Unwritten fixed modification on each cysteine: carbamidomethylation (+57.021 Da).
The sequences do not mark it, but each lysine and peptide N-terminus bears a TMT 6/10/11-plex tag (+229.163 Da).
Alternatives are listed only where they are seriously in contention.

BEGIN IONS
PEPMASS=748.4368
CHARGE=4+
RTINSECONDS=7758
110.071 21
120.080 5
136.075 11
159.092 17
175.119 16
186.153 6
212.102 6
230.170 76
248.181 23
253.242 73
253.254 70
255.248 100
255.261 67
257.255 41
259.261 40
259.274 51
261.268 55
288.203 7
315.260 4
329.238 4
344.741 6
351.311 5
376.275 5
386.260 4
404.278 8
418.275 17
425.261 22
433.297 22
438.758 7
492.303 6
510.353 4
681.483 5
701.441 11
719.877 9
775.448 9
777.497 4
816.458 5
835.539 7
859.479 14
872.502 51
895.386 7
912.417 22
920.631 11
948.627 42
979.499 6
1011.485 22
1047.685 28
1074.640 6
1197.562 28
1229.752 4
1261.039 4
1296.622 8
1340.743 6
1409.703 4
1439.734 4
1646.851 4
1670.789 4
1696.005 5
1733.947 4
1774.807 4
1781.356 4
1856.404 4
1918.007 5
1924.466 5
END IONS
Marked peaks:
* 376.275 = y1 +K
* 433.297 = y2 +G
* 775.448 = y6
* 872.502 = y7 +P
* 1229.752 = y8 +K
* 329.238 = b1 +V
* 492.303 = b2 +Y
* 438.758 = b5++ +LRD
* 719.877 = b10++
* 859.479 = b5-NH3
* 136.075 = imm Y
* 230.170 = cleaved tag
Candidate sequences:
* VYLRDPNSYTPLIKPGGLDGK	90%
Modified residues: only the fixed ones; Molecular formula: C129[13C]12H227N30[15N]3O37; Calculated mass: 2989.7209 Da; Intensity explained: 19%; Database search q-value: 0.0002; Source protein: Pyridine nucleotide-disulfide oxidoreductase domain-containing protein 2 (MGAL_10B050469, A0A8B6HIQ6); Residues: 115-135
Looks chimeric with: KTFLVWVNEEDHLR (3+, m/z 748.75): y1 175.119, y2 288.203, y3 425.261, b3 835.539, y7 912.417, b4 948.627, y8 1011.485, y9 1197.562, y10 1296.622

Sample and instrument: The sample analysed here came from Mytilus galloprovincialis. Recorded for this sample: material: oocytes; multiplexed conditions: seawater control, DMSO 1.5 M, ethylene glycol 1.5 M, each cryoprotectant with flash freezing or monitored slow freezing; fraction: 7. The enzyme used for digestion was trypsin. The measurements were made on LTQ Orbitrap Elite.